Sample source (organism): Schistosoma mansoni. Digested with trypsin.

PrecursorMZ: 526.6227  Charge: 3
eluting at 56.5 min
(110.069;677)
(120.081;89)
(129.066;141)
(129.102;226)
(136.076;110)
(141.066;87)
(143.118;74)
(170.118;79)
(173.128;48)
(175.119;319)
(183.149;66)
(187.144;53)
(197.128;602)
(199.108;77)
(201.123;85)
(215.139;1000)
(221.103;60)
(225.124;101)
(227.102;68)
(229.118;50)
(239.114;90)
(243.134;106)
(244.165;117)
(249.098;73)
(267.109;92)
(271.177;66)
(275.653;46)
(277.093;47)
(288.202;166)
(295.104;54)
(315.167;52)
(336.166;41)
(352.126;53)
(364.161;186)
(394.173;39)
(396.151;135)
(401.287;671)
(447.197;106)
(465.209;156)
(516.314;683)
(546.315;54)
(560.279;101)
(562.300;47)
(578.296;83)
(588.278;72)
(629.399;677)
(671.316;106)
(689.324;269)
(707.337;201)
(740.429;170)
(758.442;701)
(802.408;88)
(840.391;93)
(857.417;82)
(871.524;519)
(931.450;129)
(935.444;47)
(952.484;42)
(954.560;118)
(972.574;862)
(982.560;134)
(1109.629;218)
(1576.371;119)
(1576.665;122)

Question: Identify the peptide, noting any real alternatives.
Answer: ELPEHTLELDLIR
Estimated probability: 0.99

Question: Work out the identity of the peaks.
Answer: 110.069 Imm-H | 175.119 y1 | 199.108 PE-CO internal | 201.123 LD-CO internal | 215.139 a2 | 221.103 HT-H2O internal | 225.124 b2-H2O | 227.102 PE internal | 229.118 LD internal | 239.114 HT internal | 243.134 b2 | 249.098 EH-H2O internal | 267.109 EH internal | 271.177 y2-NH3 | 288.202 y2 | 364.161 PEH internal | 401.287 y3 | 465.209 PEHT internal | 516.314 y4 | 546.315 y9-H2O 2+ | 578.296 PEHTL internal | 588.278 b5-H2O | 629.399 y5 | 689.324 b6-H2O | 707.337 b6 | 740.429 y6-H2O | 758.442 y6 | 802.408 b7-H2O | 871.524 y7 | 931.450 b8-H2O | 954.560 y8-H2O | 972.574 y8 | 1109.629 y9

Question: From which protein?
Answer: Heterogeneous nuclear ribonucleoprotein l (Hnrnp l), putative (C4QB35), residues 34 to 46.

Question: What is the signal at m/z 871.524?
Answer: The m/z 871.524 peak is y7, meaning the last 7 residues (LELDLIR), charge 1+.